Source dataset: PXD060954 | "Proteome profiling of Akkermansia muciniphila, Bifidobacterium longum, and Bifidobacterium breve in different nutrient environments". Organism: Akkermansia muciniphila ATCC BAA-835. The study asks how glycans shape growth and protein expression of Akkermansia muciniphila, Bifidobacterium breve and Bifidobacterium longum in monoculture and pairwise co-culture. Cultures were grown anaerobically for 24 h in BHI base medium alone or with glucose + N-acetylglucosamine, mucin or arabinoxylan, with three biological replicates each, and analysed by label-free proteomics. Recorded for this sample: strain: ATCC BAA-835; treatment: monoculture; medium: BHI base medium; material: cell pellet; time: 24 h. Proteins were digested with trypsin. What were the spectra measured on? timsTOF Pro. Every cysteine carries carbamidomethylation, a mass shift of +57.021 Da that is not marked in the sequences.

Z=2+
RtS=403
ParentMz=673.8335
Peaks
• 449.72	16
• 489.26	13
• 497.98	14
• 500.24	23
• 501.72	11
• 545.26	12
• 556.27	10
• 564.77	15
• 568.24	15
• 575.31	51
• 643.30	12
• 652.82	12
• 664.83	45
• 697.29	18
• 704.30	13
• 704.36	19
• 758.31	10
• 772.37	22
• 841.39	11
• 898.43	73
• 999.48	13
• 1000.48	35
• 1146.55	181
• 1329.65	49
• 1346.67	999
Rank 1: TVFTGHEGENKK, probable
Modifications: none
Molecular formula: C58H91N17O20
Calculated mass: 1345.6626 Da
Precursor mass error: -7.6 ppm
Intensity explained: 86%
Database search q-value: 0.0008
Protein: uroporphyrinogen-III C-methyltransferase (Amuc_0896, B2UQJ4)
Location: 142-153
Peptide ends: one end was not made by the enzyme
Order not shown by the fragments: T1-V2, G5-H6, G8-K12
Peak identities:
m/z 449.72: y8 2+
m/z 500.24: y9 2+
m/z 564.77: y10-H2O 2+
m/z 575.31: y5
m/z 664.83: precursor-H2O 2+
m/z 704.36: y6
m/z 772.37: b7
m/z 898.43: y8
m/z 999.48: y9
m/z 1146.55: y10
m/z 1346.67: precursor